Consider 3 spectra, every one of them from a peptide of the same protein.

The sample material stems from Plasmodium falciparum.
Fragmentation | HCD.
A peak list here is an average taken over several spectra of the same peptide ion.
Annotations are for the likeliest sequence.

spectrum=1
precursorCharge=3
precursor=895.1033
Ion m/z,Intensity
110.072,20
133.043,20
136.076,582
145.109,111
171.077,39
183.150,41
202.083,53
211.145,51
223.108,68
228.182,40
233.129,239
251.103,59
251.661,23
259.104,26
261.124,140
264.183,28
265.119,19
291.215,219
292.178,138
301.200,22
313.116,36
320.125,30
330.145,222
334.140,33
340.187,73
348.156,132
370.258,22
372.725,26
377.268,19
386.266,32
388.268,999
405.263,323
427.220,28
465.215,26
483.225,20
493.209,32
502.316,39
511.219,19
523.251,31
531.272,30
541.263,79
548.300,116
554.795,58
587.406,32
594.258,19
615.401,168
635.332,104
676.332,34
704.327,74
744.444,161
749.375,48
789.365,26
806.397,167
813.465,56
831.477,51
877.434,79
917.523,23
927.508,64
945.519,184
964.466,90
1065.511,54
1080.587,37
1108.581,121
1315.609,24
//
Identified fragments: 133.04: immonium C(cam) | 136.08: immonium Y | 145.11: tag ion | 183.15: int LP-CO | 202.08: int SN | 211.15: int LP | 223.11: int YS-CO | 233.13: int YP-CO | 251.10: int YS | 259.10: int GNS | 261.12: int YP | 264.18: a1 | 265.12: int YT | 291.22: y1 | 292.18: b1 | 330.15: int SAGN | 340.19: int PLE | 348.16: int PYS | 370.26: y2-H2O | 377.27: a2 | 388.27: y2 | 405.26: b2 | 427.22: int PLES | 502.32: b3 | 511.22: int YPYS | 531.27: y3-NH3 | 541.26: int PLESN | 548.30: y3 | 587.41: a4 | 615.40: b4 | 635.33: y4 | 704.33: int PLESNY | 744.44: b5 | 749.38: y5 | 789.37: y6-NH3 | 806.40: y6 | 813.47: b6-H2O | 831.48: b6 | 877.43: y7 | 917.52: a7 | 927.51: b7-H2O | 945.52: b7 | 964.47: y8 | 1065.51: y9 | 1080.59: a8 | 1108.58: b8 | 1315.61: y11
Plausible peptides: {"(itraq4)-FLPLESNYPYSYTSAGNSC(cam)PK(itraq4)": 0.99}

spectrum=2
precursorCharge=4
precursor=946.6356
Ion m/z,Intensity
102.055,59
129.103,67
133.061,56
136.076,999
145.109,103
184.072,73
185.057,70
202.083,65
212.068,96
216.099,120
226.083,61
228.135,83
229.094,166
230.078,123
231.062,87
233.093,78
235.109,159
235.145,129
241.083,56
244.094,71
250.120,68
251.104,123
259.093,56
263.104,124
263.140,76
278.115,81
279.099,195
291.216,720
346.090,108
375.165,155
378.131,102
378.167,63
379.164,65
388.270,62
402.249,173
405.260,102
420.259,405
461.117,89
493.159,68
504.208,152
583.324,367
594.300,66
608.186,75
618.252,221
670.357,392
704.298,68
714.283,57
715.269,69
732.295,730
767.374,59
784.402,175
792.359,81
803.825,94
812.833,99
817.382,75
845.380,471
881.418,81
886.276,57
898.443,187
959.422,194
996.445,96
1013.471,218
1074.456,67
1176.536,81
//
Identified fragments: 102.06: immonium E | 136.08: immonium Y | 145.11: tag ion | 184.07: int NS-H2O | 202.08: int NS | 216.10: int TN | 226.08: int EN-H2O | 228.14: int NI | 229.09: int NN | 230.08: int DN | 231.06: int DD | 233.09: int SY-H2O | 235.11: int DF-CO | 235.15: int YV-CO | 244.09: int EN | 250.12: int NY-CO | 251.10: int SY | 263.10: int DF | 263.14: int YV | 278.12: int NY | 279.10: int YD | 291.22: y1 | 346.09: int DDD | 375.17: b2 | 378.13: int DFD | 378.17: int VYD | 379.16: int TNY | 402.25: y2-H2O | 420.26: y2 | 461.12: int DDDD | 493.16: int DFDD | 504.21: b3 | 583.32: y3 | 618.25: b4 | 670.36: y4 | 704.30: a5 | 714.28: b5-H2O | 715.27: b5-NH3 | 732.30: b5 | 767.37: y5-NH3 | 784.40: y5 | 817.38: a6 | 845.38: b6 | 881.42: y6-NH3 | 898.44: y6 | 959.42: b7 | 996.45: y7-NH3 | 1013.47: y7 | 1176.54: y8
Plausible peptides: {"(itraq4)-DDENNINNGDTNYVYDFDDDDYDNNSYEK(itraq4)": 0.99}

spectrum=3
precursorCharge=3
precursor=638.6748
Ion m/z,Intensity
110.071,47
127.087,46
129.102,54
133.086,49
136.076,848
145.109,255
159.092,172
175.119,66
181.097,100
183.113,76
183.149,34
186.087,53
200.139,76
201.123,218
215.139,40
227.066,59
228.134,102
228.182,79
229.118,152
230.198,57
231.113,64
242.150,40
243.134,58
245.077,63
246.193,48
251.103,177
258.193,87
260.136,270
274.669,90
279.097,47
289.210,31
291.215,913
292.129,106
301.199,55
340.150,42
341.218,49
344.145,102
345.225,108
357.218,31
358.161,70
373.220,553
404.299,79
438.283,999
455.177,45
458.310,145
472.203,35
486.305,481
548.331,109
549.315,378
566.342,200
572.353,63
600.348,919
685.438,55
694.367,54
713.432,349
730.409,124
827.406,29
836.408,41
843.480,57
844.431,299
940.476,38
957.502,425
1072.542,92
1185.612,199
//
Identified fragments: 136.08: immonium Y | 145.11: tag ion | 200.14: int IN-CO | 201.12: int DL-CO | 215.14: int LE-CO | 227.07: int ED-H2O | 228.13: int IN | 229.12: int DL | 243.13: int LE | 245.08: int ED | 251.10: int DY-CO | 260.14: b1 | 279.10: int DY | 291.22: y1 | 292.13: int YQ | 340.15: int LED-H2O | 341.22: int LIN | 344.15: int DLD | 345.23: a2 | 358.16: int LED | 373.22: b2 | 438.28: y2 | 458.31: a3 | 472.20: int NLED | 486.31: b3 | 548.33: y3-H2O | 549.32: y3-NH3 | 566.34: y3 | 572.35: a4 | 600.35: b4 | 685.44: a5 | 713.43: b5 | 827.41: y5-NH3 | 844.43: y5 | 940.48: b7-NH3 | 957.50: b7 | 1072.54: y7 | 1185.61: b9
Plausible peptides: {"(itraq4)-DLINLEDLDYQFK(itraq4)": 0.99}

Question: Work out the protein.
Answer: Serine-repeat antigen protein 6 (SERA6, Q9TY96).

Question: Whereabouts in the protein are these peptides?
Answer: DLINLEDLDYQFK (404-416), DDENNINNGDTNYVYDFDDDDYDNNSYEK (550-578), FLPLESNYPYSYTSAGNSCPK (702-722).

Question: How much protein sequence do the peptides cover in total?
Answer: 6% coverage, from 63 of 1031 residues.